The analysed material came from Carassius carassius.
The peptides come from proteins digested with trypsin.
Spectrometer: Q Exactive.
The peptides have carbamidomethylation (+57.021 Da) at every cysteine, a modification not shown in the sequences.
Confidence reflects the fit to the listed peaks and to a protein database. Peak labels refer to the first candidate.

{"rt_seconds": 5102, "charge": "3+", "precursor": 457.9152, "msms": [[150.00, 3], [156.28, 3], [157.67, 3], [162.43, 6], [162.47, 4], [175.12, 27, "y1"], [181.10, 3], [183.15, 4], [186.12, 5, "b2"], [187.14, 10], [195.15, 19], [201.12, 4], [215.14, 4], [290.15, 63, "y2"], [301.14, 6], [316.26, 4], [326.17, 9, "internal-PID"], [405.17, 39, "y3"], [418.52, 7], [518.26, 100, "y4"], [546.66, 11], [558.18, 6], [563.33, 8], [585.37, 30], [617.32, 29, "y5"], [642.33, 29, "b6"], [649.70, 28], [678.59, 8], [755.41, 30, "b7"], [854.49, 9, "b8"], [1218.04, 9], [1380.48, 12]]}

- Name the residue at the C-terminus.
  Arginine (R)

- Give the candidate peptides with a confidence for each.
  GKMPIDLVIDDR
ID confidence: 99%
Alternative assignments: none in contention

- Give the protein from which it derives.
  Homeobox protein Meis1-like isoform X1 (LOC113113070, A0A6P6QNR7, Carassius auratus), residues 178 to 189; the same sequence is also encoded elsewhere (other genes: 2).

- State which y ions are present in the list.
  y1, y2, y3, y4 and y5.

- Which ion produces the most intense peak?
  The signal at m/z 518.26 is annotated y4: the last 4 residues (IDDR), charge 1+.

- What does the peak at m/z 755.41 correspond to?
  m/z 755.41, ion b7, the first 7 residues (GKMPIDL), charge 1+.